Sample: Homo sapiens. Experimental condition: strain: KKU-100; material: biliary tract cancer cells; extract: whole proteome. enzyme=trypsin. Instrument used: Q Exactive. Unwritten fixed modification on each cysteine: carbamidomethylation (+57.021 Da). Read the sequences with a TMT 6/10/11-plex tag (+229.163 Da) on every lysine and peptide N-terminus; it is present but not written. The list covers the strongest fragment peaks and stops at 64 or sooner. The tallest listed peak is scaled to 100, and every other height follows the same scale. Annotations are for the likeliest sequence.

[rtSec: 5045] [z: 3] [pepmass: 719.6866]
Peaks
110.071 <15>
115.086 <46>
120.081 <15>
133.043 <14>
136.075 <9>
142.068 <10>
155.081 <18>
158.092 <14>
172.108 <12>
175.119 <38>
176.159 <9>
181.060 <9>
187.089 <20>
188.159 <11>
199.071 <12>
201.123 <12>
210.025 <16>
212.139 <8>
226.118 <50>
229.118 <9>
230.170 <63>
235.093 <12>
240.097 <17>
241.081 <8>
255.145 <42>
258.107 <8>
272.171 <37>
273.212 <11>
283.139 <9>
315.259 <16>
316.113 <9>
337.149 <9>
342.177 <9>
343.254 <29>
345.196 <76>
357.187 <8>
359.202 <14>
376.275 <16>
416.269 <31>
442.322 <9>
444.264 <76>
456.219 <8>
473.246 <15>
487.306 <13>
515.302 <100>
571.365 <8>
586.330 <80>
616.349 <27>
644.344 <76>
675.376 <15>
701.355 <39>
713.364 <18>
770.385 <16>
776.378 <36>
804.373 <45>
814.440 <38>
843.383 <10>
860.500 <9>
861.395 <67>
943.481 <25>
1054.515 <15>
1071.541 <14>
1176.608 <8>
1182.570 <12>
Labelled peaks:
  175.119 y1 +R
  272.171 y2 +P
  359.202 y3 +S
  473.246 y4 +N
  586.330 y5 +L
  701.355 y6 +D
  814.440 y7 +L
  943.481 y8 +E
  1071.541 y9 +Q
  345.196 b1 +D
  444.264 b2 +V
  515.302 b3 +A
  644.344 b4 +E
  804.373 b5 +C
  861.395 b6 +G
  158.092 y1-NH3
  255.145 y2-NH3
  342.177 y3-NH3
  456.219 y4-NH3
  1054.515 y9-NH3
  1182.570 y10-NH3
  843.383 b6-H2O
  416.269 a2
  487.306 a3
  616.349 a4
  776.378 a5
  155.081 internal GP
  201.123 internal LD-CO
  226.118 internal PQ
  229.118 internal LD
  240.097 internal QE-H2O
  258.107 internal QE
  283.139 internal GPQ
  133.043 C(cam) immonium
  230.170 tag ion
Top candidate: DVAECGPQQELDLNSPR
P(correct): 99%
Alternatives: none
Mods: only the fixed ones
Chemical formula: C86[13C]4H146N25[15N]O33S
Mass error: +0.4 ppm
Intensity explained: 75%
Bond coverage: 15 of 16
Species: Homo sapiens
Residues whose order the peaks leave open: P7-Q8